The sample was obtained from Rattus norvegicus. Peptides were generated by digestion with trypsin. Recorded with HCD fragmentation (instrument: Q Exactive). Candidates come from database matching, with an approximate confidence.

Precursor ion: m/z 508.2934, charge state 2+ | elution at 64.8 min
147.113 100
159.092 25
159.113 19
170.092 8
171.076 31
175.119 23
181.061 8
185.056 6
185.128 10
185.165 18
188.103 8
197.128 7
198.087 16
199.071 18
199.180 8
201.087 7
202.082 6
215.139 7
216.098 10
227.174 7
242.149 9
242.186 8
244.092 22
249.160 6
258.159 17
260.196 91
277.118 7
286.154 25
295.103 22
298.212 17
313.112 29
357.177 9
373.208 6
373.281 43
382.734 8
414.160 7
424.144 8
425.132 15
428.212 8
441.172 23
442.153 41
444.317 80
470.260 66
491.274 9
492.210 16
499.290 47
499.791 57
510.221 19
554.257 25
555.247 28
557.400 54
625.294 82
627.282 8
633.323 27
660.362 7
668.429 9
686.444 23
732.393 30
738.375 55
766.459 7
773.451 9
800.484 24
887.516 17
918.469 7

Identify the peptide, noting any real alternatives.
* QSNELALLK: near certain

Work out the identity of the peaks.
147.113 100 y(1)
159.092 25 ?
159.113 19 ?
170.092 8 ?
171.076 31 ?
175.119 23 ?
181.061 8 ?
185.056 6 ?
185.128 10 LA internal
185.165 18 ?
188.103 8 a(2)
197.128 7 ?
198.087 16 b(2)-H2O
199.071 18 b(2)-NH3
199.180 8 LL-CO internal
201.087 7 ?
202.082 6 SN internal
215.139 7 ?
216.098 10 b(2)
227.174 7 LL internal
242.149 9 ?
242.186 8 y(2)-H2O
244.092 22 NE internal
249.160 6 ?
258.159 17 ?
260.196 91 y(2)
277.118 7 ?
286.154 25 ?
295.103 22 ?
298.212 17 LAL internal
313.112 29 b(3)-NH3
357.177 9 NEL internal
373.208 6 ?
373.281 43 y(3)
382.734 8 ?
414.160 7 ?
424.144 8 ?
425.132 15 ?
428.212 8 NELA internal
441.172 23 b(4)-H2O
442.153 41 b(4)-NH3
444.317 80 y(4)
470.260 66 ?
491.274 9 ?
492.210 16 ?
499.290 47 prec-H2O++
499.791 57 prec-H2O++ iso1
510.221 19 ?
554.257 25 b(5)-H2O
555.247 28 ?
557.400 54 y(5)
625.294 82 b(6)-H2O
627.282 8 ?
633.323 27 ?
660.362 7 ?
668.429 9 y(6)-H2O
686.444 23 y(6)
732.393 30 ?
738.375 55 b(7)-H2O
766.459 7 ?
773.451 9 ?
800.484 24 y(7)
887.516 17 y(8)
918.469 7 ?